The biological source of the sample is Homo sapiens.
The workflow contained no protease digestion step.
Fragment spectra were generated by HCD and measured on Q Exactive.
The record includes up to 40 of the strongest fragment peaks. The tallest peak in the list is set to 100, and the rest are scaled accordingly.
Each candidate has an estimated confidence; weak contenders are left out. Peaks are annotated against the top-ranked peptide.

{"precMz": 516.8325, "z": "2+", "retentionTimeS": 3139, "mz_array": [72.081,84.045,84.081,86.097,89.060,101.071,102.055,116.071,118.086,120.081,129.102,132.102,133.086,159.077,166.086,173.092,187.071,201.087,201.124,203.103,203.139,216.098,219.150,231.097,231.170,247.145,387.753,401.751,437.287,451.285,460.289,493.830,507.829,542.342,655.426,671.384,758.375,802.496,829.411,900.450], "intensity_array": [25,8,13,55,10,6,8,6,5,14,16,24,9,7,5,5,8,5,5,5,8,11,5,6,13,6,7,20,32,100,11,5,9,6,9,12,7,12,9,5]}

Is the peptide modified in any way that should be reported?
No reportable modification.

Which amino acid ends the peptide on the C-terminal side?
Leucine or isoleucine, symbol L/I.

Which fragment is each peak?
* 132.10 = y1
* 231.17 = y2
* 542.34 = b4
* 655.43 = b5
* 802.50 = b6
* 401.75 = b6²⁺
* 451.29 = b7²⁺
* 507.83 = precursor-H2O²⁺
* 219.15 = int. FV-CO
* 247.15 = int. FV
* 72.08 = immonium V
* 84.05 = immonium E-H2O
* 84.08 = immonium K-NH3
* 86.10 = immonium L/I
* 102.06 = immonium E
* 120.08 = immonium F

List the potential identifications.
1. REKKLFVI (confident, 98%)

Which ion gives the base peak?
Assignment for m/z 451.285: b7²⁺, i.e. the first 7 residues (REKKLFV), charge 2+.

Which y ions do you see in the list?
y1 and y2.

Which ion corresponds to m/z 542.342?
What appears at m/z 542.342 is b4, namely the first 4 residues (REKK), charge 1+.